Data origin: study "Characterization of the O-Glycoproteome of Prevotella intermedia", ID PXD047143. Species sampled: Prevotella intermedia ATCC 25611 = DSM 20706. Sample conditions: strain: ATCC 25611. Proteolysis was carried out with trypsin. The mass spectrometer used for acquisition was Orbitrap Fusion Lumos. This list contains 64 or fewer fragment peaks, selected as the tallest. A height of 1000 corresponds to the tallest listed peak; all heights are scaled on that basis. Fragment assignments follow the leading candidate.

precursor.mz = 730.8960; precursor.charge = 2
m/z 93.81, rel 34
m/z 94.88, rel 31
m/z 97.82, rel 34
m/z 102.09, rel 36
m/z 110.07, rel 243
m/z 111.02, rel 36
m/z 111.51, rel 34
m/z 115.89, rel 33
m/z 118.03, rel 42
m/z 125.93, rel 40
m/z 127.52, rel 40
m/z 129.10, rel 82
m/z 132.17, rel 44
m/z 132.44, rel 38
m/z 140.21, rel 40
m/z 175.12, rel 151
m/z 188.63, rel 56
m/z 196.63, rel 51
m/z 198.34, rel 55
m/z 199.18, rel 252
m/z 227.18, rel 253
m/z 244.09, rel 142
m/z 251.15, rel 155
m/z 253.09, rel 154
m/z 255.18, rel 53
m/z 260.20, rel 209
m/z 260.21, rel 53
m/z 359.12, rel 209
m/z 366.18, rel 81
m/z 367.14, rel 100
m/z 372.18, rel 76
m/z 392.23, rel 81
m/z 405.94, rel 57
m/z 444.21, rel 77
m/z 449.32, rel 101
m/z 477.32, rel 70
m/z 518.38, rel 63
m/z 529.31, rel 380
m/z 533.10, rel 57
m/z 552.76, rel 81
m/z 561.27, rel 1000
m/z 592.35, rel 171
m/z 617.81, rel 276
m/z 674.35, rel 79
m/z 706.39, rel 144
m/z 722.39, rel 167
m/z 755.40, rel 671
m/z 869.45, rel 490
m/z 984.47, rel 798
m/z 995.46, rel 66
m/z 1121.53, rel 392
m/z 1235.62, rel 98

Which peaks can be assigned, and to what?
imm(H): 110.07
y1: 175.12
a2: 199.18
b2: 227.18
int IH: 251.15
int HD: 253.09
int IHD: 366.18
int HDN: 367.14
a4: 449.32
b4: 477.32
y5: 529.31
y10-NH3^2: 552.76
y10^2: 561.27
b5: 592.35
y11^2: 617.81
y12^2: 674.35
b6: 706.39
prec-NH3^2: 722.39
y7: 755.40
y8: 869.45
y9: 984.47
y10: 1121.53

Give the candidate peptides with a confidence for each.
LLIHDNPEPVASR
Assignment confidence: confident